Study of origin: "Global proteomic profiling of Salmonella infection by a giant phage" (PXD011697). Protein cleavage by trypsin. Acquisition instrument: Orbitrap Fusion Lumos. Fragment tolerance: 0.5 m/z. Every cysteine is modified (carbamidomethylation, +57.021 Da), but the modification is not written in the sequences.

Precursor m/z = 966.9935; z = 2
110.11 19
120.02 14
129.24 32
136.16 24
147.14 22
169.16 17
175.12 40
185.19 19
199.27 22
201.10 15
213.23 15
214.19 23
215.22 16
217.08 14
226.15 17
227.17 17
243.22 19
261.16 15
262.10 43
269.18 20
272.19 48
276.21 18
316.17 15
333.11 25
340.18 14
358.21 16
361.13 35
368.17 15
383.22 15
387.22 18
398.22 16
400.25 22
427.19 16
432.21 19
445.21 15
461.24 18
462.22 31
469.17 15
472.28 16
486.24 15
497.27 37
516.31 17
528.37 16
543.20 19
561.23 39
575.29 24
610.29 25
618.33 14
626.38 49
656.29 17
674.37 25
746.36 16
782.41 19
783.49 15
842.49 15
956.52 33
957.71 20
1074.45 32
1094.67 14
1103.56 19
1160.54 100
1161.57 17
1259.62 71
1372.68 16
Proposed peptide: VGGM[+15.9949]AEIVGFNTDLLQPR
ID confidence: secure, 99%
Chemical formula: C84H137N23O27S | Calculated mass: 1931.9775 Da | Error: -2.6 ppm | Matched intensity: 50% | Bond coverage: 13 of 17 | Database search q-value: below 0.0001 | Order not fixed by the main ion series: V1-G3, T12-D13
Fragment annotation:
1160.54 y10
1259.62 y11
626.38 y5
272.19 y2
175.12 y1
561.23 b6
361.13 b4
956.52 y8
129.24 a2
1074.45 b11-NH3
333.11 a4
674.37 b7
214.19 b3
400.25 y3
957.71 y8 M+1
1103.56 y9
432.21 b5
543.20 b6-H2O
1161.57 y10 M+1
656.29 b7-H2O
1372.68 y12
842.49 y7
383.22 y3-NH3
120.02 imm(F)